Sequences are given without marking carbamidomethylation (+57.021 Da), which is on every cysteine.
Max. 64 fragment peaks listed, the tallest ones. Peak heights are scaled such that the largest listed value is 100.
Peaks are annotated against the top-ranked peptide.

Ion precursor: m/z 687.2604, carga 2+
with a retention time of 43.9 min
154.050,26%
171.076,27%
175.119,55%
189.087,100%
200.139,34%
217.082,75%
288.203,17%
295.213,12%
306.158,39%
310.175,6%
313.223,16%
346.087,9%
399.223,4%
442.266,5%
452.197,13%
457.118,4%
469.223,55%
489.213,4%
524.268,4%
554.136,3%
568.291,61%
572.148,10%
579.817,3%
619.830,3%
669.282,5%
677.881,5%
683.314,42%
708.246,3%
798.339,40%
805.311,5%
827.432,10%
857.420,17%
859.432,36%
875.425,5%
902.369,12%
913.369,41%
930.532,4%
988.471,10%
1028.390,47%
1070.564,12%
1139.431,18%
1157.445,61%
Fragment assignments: 175.119 is y1; 306.158 is y2; 469.223 is y3; 568.291 is y4; 683.314 is y5; 798.339 is y6; 913.369 is y7; 1028.390 is y8; 1157.445 is y9; 217.082 is b2; 452.197 is y3-NH3; 1139.431 is y9-H2O; 189.087 is a2; 346.087 is internal-DDD
What it could be:
#1 SEEDDDDVYMR (0.99)
Molecular formula: C54H80N14O26S; Theoretical neutral mass: 1372.5089 Da; Precursor error: -1.9 ppm; Explained intensity: 68%; Bonds covered: 9 of 10; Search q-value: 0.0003; Organism: Salmo salar; Precursor neutral mass: 1372.506 Da; Order taken from the database: S1-E2

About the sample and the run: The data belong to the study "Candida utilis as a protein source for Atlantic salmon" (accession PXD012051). Taxon: Salmo salar. Sample conditions: material: blood plasma. Protease used: trypsin. What were the spectra measured on? Q Exactive.